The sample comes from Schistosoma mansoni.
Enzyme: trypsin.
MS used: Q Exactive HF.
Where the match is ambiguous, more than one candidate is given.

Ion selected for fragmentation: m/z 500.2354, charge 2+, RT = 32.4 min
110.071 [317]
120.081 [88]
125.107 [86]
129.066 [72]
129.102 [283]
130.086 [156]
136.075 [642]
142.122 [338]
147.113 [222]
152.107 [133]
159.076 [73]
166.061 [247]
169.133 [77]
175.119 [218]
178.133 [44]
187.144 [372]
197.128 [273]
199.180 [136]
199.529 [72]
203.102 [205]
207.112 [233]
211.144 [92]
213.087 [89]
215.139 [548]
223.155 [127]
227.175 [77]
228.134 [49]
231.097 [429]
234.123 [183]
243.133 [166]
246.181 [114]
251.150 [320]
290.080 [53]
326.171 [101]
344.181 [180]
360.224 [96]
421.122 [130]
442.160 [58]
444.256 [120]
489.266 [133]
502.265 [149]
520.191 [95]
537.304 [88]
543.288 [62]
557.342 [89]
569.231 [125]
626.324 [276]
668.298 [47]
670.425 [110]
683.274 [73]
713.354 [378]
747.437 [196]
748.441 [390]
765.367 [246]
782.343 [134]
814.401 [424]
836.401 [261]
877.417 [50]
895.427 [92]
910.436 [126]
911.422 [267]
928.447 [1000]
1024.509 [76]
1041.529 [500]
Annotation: 136.075 imm. Y, 129.102 y1-H2O+, 836.401 y7+, 765.367 y6+, 207.112 a2+, 147.113 y1+, 130.086 y1-NH3+, 246.181 y2+
Peptide: YAC[Carbamidomethyl]EMVVK
Reliability: 90%
Calculated monoisotopic mass: 998.4565 Da | Intensity explained: 17% | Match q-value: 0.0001 | Protein match: Hexokinase (Q26609) | Organism: Schistosoma mansoni | Precursor neutral mass: 998.456 Da | Order not fixed by the main ion series: C3-V6
Probably co-isolated: LTEIINTSHENVK/3 at m/z 499.93, with 215.139 b2+, 344.181 b3+, 360.224 y3+, 489.266 y4+, 626.324 y5+, 713.354 y6+, 814.401 y7+, 928.447 y8+, 1041.529 y9+